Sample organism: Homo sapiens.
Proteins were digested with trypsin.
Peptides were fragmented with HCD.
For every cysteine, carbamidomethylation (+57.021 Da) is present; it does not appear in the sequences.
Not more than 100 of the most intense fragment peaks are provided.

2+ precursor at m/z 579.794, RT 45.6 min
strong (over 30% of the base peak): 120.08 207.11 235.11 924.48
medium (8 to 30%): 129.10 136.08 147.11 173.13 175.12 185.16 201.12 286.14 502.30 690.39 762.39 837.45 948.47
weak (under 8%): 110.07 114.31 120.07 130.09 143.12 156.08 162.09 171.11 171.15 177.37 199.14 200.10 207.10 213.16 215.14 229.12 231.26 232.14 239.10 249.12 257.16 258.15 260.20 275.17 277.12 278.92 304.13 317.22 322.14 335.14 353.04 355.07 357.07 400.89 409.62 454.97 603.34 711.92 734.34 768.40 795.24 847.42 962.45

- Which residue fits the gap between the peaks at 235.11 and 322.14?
  The spacing comes out at 87.03. That corresponds to serine (S), residue mass 87.03.

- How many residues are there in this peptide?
  It contains 10 residues.

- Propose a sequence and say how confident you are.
  #1 SFSFSTNLQK (0.99)

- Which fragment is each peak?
  a2 at 207.11 | y8 at 924.48 | imm F at 120.08 | b2 at 235.11 | y6 at 690.39 | y7 at 837.45 | y1 at 147.11 | y4 at 502.30 | y1-H2O at 129.10 | b3-H2O at 304.13 | y5 at 603.34 | y2-NH3 at 258.15 | y2 at 275.17 | y1-NH3 at 130.09 | b3 at 322.14

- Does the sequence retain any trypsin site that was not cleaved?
  Count: 0.